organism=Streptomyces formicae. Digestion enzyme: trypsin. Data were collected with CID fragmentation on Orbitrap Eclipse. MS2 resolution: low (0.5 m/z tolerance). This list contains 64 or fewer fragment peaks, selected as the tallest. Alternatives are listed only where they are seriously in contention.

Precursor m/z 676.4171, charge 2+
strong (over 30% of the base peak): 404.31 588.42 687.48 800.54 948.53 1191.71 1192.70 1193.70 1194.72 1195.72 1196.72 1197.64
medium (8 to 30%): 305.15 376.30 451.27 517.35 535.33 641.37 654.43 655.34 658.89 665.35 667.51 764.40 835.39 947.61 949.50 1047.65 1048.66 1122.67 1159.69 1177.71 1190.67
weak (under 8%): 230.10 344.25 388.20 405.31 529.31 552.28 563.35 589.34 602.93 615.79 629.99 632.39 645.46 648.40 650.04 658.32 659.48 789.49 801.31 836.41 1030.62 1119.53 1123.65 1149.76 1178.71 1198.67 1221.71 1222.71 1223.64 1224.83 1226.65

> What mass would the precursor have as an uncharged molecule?
Computed: 1350.820 Da. Method: (m/z − 1.00728) × 2.

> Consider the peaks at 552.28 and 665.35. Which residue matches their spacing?
Spacing 113.07 -> leucine or isoleucine (L/I), residue mass 113.08.

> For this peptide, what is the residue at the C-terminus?
The residue is arginine (R).

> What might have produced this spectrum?
[TMTpro]-VLAVLFTER 99%

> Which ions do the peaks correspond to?
y8 948.53; b1 404.31; b5 800.54; b4 687.48; b3 588.42; parent-H2O²⁺ 667.51; b8 1177.71; b2 517.35; y7 835.39; b6 947.61; y8 isotope 949.50; a1 376.30; b7 1048.66; y6 764.40; b8-H2O 1159.69; y5 665.35; y4-NH3 535.33; y5-NH3 648.40; y4 552.28; y3-NH3 388.20; b8 isotope 1178.71; y7 isotope 836.41; b7-H2O 1030.62; a8 1149.76; b3 isotope 589.34

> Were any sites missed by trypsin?
Zero.

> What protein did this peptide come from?
Cys-tRNA(Pro) deacylase YbaK (KY5_7694, A0A291QMD5), residues 63 to 71.

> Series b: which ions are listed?
b1, b2, b3, b4, b5, b6, b7 and b8.

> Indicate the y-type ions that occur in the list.
y4, y5, y6, y7 and y8.